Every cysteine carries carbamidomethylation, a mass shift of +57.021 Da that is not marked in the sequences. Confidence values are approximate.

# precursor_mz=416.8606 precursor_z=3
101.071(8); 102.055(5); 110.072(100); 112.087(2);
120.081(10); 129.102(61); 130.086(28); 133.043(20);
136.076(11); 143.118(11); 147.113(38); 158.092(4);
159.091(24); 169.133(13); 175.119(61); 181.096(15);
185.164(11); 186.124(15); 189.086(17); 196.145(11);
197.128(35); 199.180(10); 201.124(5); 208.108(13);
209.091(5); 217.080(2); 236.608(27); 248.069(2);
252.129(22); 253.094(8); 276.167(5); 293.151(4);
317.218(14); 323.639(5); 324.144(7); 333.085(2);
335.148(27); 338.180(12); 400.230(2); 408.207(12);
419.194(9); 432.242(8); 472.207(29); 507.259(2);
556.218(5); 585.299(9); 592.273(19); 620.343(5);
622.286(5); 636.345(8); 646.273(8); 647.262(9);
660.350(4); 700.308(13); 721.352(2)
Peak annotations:
y1 +R	175.12
y2 +C	335.15
y3 +H	472.21
y3²⁺	236.61
y4 +L	585.30
y4²⁺	293.15
y5 +D	700.31
y6²⁺ +H	419.19
y1-NH3	158.09
b2-H2O	208.11
b2-NH3	209.09
b5-H2O	646.27
b5-NH3	647.26
b5-H2O²⁺	323.64
a1	101.07
int(HD)	253.09
int(WH)	324.14
immonium H	110.07
immonium R-NH3	112.09
immonium C(cam)	133.04
immonium W	159.09
Plausible peptides:
1. QPWHDLHCR, 99%
Intensity explained: 48%
Precursor neutral mass: 1247.560 Da
Order not shown by the fragments: Q1-W3

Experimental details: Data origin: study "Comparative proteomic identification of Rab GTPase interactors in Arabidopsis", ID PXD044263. Species: Arabidopsis thaliana. Digestion enzyme: trypsin. The instrument in this experiment was Q Exactive.